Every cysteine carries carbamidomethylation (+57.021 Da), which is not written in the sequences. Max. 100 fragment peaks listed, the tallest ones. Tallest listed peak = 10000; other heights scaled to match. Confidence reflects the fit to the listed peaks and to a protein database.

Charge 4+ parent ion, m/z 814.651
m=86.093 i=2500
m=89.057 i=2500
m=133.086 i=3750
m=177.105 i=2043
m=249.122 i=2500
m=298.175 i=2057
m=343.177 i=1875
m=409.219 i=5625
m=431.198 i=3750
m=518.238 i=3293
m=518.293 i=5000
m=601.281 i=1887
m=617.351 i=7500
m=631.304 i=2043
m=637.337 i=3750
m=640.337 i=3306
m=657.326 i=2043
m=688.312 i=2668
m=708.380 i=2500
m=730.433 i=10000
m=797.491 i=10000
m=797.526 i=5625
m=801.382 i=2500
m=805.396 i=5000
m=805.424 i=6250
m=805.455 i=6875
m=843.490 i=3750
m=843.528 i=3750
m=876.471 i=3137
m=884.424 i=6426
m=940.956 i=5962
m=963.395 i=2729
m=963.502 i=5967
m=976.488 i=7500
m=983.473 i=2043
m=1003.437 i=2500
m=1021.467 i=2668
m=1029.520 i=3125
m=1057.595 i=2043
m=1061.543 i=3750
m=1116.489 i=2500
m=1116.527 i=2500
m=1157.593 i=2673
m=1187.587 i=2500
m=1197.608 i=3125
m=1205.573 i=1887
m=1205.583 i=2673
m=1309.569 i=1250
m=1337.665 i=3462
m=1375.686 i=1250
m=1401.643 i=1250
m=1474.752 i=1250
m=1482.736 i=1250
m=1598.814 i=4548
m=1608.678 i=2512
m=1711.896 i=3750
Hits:
  EFAEATGIDSLAVAIGTAHGM[Oxidation]YASAPALDFSR (good, 90%)
Mods: oxidation on M21
Elemental formula: C143H219N37O48S
Explained intensity: 42%
Bond coverage: 15 of 31
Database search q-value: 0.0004
From protein: D-tagatose-1,6-bisphosphate aldolase subunit GatY (gatY, Q8X4R2)
Position in protein: 162-193
Species: Escherichia coli
Precursor neutral mass: 3254.575 Da
Order not fixed by the main ion series: E1-S10, G16-T17, A18-H19, G20-M21, Y22-A23, L28-D29, F30-R32
Marked peaks:
  249.122 a2
  409.219 y3
  637.337 y5
  688.312 b7-H2O
  708.380 y6
  801.382 b8-H2O
  805.396 y15 2+
  805.424 y7
  876.471 y8
  884.424 y17 2+
  940.956 y18 2+
  963.502 y9
  976.488 y19 2+
  1003.437 b10-H2O
  1021.467 b10
  1061.543 y21 2+
  1116.527 b11-H2O
  1187.587 b12-H2O
  1197.608 y11
  1205.573 b12
  1337.665 y13-CH4SO
  1375.686 b14
  1401.643 y13

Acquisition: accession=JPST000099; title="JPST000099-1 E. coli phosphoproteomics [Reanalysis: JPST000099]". The sample was obtained from Escherichia coli. Sample details: extract: phosphopeptide enrichment. Cleavage enzyme: trypsin. Acquisition instrument: TripleTOF 5600.